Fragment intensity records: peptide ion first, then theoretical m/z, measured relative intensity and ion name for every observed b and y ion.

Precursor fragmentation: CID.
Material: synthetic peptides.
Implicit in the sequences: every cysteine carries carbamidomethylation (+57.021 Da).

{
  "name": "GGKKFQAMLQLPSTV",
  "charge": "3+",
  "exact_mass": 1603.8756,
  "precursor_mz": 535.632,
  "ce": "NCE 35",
  "mz_array": [186.124, 219.134, 243.145, 306.166, 359.206, 371.240, 403.219, 424.726, 481.268, 516.303, 518.309, 545.297, 601.839, 644.361, 646.367, 650.366, 681.876, 693.882, 717.404, 744.406, 757.445, 848.445, 888.486, 959.523, 961.529],
  "intensity_array": [0.002, 0.042, 0.013, 0.007, 0.002, 0.023, 0.276, 0.018, 0.087, 0.038, 0.288, 0.037, 1.000, 0.012, 0.003, 0.025, 0.015, 0.220, 0.007, 0.550, 0.009, 0.001, 0.003, 0.002, 0.005],
  "label": ["b4^2+", "y2", "b3", "y3", "b7^2+", "b4", "y4", "b8^2+", "b9^2+", "y5", "b5", "b10^2+", "b11^2+", "y6", "b6", "b12^2+", "y12^2+", "b13^2+", "b7", "b14^2+", "y7", "b8", "y8", "y9", "b9"]
}

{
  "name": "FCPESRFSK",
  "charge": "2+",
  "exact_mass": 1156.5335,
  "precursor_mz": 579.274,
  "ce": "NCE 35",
  "mz_array": [234.145, 269.161, 308.106, 377.198, 381.213, 389.171, 405.159, 425.725, 462.705, 505.740, 506.221, 534.202, 537.314, 621.234, 624.346, 753.389, 777.335, 850.442, 924.403, 1010.472, 1011.435],
  "intensity_array": [0.007, 0.001, 0.236, 0.004, 0.008, 0.001, 0.002, 0.186, 0.004, 0.124, 0.124, 0.026, 0.017, 0.001, 0.059, 0.014, 0.012, 1.000, 0.020, 0.007, 0.026],
  "label": ["y2", "y4^2+", "b2", "y6^2+", "y3", "b6^2+", "b3", "y7^2+", "b7^2+", "y8^2+", "b8^2+", "b4", "y4", "b5", "y5", "y6", "b6", "y7", "b7", "y8", "b8"]
}

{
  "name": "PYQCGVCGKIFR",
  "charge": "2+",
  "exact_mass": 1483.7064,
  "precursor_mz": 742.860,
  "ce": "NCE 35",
  "mz_array": [261.123, 322.187, 389.182, 390.713, 435.271, 440.247, 468.758, 548.773, 549.213, 563.366, 582.270, 606.234, 612.802, 620.388, 694.334, 705.302, 780.419, 865.333, 879.487, 922.355, 936.508, 1050.450, 1096.539, 1163.534, 1224.598, 1310.602, 1387.661],
  "intensity_array": [0.144, 0.171, 0.281, 0.017, 0.269, 0.017, 0.017, 0.197, 0.197, 0.087, 0.018, 0.110, 0.576, 0.355, 0.670, 0.228, 0.795, 0.092, 0.159, 0.096, 0.804, 0.213, 1.000, 0.173, 0.509, 0.198, 0.049],
  "label": ["b2", "y2", "b3", "y6^2+", "y3", "y7^2+", "y8^2+", "y9^2+", "b4", "y4", "b10^2+", "b5", "y10^2+", "y5", "y11^2+", "b6", "y6", "b7", "y7", "b8", "y8", "b9", "y9", "b10", "y10", "b11", "y11"]
}

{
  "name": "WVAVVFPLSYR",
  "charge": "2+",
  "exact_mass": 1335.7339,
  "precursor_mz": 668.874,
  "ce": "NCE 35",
  "mz_array": [286.155, 318.179, 338.182, 357.192, 391.713, 425.214, 441.248, 456.261, 490.782, 526.300, 538.298, 555.329, 635.351, 702.397, 782.420, 799.450, 881.488, 912.534, 980.556, 999.566, 1051.594, 1150.662, 1162.630],
  "intensity_array": [0.271, 0.003, 0.020, 0.294, 0.003, 0.026, 0.006, 0.433, 0.003, 0.030, 0.031, 0.460, 0.396, 0.209, 1.000, 0.008, 0.989, 0.020, 0.295, 0.015, 0.897, 0.015, 0.007],
  "label": ["b2", "y5^2+", "y2", "b3", "y6^2+", "y3", "y7^2+", "b4", "y8^2+", "y9^2+", "y4", "b5", "y5", "b6", "y6", "b7", "y7", "b8", "y8", "b9", "y9", "y10", "b10"]
}

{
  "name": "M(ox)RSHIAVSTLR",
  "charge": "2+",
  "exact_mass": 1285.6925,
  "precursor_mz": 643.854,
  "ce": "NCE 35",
  "mz_array": [288.179, 288.203, 304.144, 321.163, 356.682, 380.240, 389.251, 391.176, 406.216, 448.769, 449.732, 476.283, 492.285, 500.256, 528.235, 556.798, 570.336, 575.351, 646.388, 712.356, 759.472, 811.424, 896.531, 898.456, 983.563, 999.504, 1112.588, 1139.664],
  "intensity_array": [0.444, 0.444, 0.208, 0.093, 0.248, 0.023, 0.141, 0.106, 0.391, 0.204, 0.044, 0.284, 0.213, 0.113, 0.507, 0.193, 0.544, 0.358, 0.124, 0.198, 0.324, 0.352, 0.421, 0.110, 1.000, 0.172, 0.728, 0.157],
  "label": ["y5^2+", "y2", "b2", "b5^2+", "b6^2+", "y7^2+", "y3", "b3", "b7^2+", "y8^2+", "b8^2+", "y4", "y9^2+", "b9^2+", "b4", "b10^2+", "y10^2+", "y5", "y6", "b6", "y7", "b7", "y8", "b8", "y9", "b9", "b10", "y10"]
}

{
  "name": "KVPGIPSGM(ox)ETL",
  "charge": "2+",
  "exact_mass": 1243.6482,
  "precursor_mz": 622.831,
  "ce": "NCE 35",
  "mz_array": [228.171, 233.150, 296.694, 340.211, 362.192, 382.245, 495.329, 509.228, 557.284, 566.249, 592.382, 653.281, 679.414, 736.435, 750.334, 863.418, 883.471, 920.439, 1012.513, 1017.492, 1113.561, 1116.561],
  "intensity_array": [0.135, 0.013, 0.004, 0.009, 0.020, 0.008, 0.765, 0.036, 0.668, 0.121, 0.063, 0.014, 0.033, 0.008, 1.000, 0.021, 0.050, 0.013, 0.043, 0.619, 0.003, 0.039],
  "label": ["b2", "y2", "b6^2+", "b7^2+", "y3", "b4", "b5", "y4", "b11^2+", "y5", "b6", "y6", "b7", "b8", "y7", "y8", "b9", "y9", "b10", "y10", "b11", "y11"]
}

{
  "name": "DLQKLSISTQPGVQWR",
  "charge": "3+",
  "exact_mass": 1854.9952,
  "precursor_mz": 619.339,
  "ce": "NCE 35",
  "mz_array": [175.119, 229.118, 243.140, 245.132, 323.177, 343.198, 357.177, 361.198, 371.703, 399.740, 435.733, 443.256, 485.272, 486.257, 489.257, 493.779, 529.773, 557.809, 586.315, 588.325, 598.356, 629.831, 645.347, 684.380, 685.388, 686.373, 742.399, 748.409, 750.420, 798.472, 814.449, 870.458, 885.504, 971.506, 986.552, 1058.538, 1114.610, 1258.654, 1268.684],
  "intensity_array": [0.004, 0.031, 0.007, 0.002, 0.003, 0.007, 0.026, 0.040, 0.449, 0.006, 0.032, 0.056, 0.027, 0.037, 0.082, 0.022, 0.154, 0.660, 0.067, 0.103, 0.111, 0.023, 0.071, 0.060, 0.115, 0.055, 1.000, 0.028, 0.019, 0.517, 0.086, 0.046, 0.062, 0.015, 0.048, 0.001, 0.180, 0.003, 0.001],
  "label": ["y1", "b2", "b4^2+", "y3^2+", "y5^2+", "b6^2+", "b3", "y2", "y6^2+", "b7^2+", "y7^2+", "b8^2+", "b4", "y8^2+", "y3", "b9^2+", "y9^2+", "b10^2+", "y10^2+", "y4", "b5", "y11^2+", "y5", "b13^2+", "b6", "y12^2+", "y6", "b14^2+", "y13^2+", "b7", "y14^2+", "y7", "b8", "y8", "b9", "y9", "b10", "y11", "b12"]
}

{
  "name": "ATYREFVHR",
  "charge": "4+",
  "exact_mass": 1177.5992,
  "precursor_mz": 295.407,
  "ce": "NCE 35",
  "mz_array": [137.754, 156.593, 173.092, 175.119, 206.127, 229.791, 281.824, 312.178, 335.503, 336.155, 336.179, 344.182, 369.861, 384.687, 411.246, 434.222, 492.257, 503.764, 554.288],
  "intensity_array": [0.029, 0.013, 0.053, 0.040, 0.004, 0.001, 0.031, 0.032, 0.006, 0.874, 0.874, 0.011, 1.000, 0.011, 0.028, 0.003, 0.001, 0.007, 0.001],
  "label": ["y3^3+", "y2^2+", "b2", "y1", "y3^2+", "y5^3+", "y6^3+", "y2", "b8^3+", "b3", "y7^3+", "y5^2+", "y8^3+", "b6^2+", "y3", "b7^2+", "b4", "y7^2+", "y8^2+"]
}

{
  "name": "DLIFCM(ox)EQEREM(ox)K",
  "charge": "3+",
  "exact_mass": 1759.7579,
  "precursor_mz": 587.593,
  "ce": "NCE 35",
  "mz_array": [212.099, 229.118, 290.150, 294.148, 342.202, 354.671, 423.191, 483.221, 489.271, 556.739, 579.292, 636.755, 649.301, 710.289, 734.316, 766.831, 796.337, 807.833, 823.373, 836.393, 925.379, 965.436, 1053.438, 1112.471],
  "intensity_array": [0.002, 0.117, 0.002, 0.003, 0.078, 0.002, 0.001, 0.008, 0.016, 0.030, 0.017, 0.143, 0.004, 1.000, 0.012, 0.790, 0.001, 0.002, 0.001, 0.026, 0.001, 0.004, 0.001, 0.001],
  "label": ["y3^2+", "b2", "y4^2+", "y2", "b3", "y5^2+", "y3", "y7^2+", "b4", "y8^2+", "y4", "y9^2+", "b5", "y10^2+", "b11^2+", "y11^2+", "b6", "b12^2+", "y12^2+", "y6", "b7", "y7", "b8", "y8"]
}

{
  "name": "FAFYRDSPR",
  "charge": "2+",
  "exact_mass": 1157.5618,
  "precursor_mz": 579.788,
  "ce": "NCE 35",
  "mz_array": [175.119, 219.113, 272.172, 315.670, 343.176, 359.204, 366.181, 397.201, 470.735, 474.231, 492.732, 506.254, 529.245, 630.332, 685.346, 793.395, 800.373, 887.405, 940.464, 984.457, 1011.501],
  "intensity_array": [0.068, 0.040, 0.034, 0.004, 0.003, 0.625, 0.036, 0.019, 0.038, 0.065, 0.007, 0.039, 0.010, 0.007, 0.050, 0.010, 1.000, 0.061, 0.008, 0.027, 0.013],
  "label": ["y1", "b2", "y2", "y5^2+", "b5^2+", "y3", "b3", "y6^2+", "y7^2+", "y4", "b8^2+", "y8^2+", "b4", "y5", "b5", "y6", "b6", "b7", "y7", "b8", "y8"]
}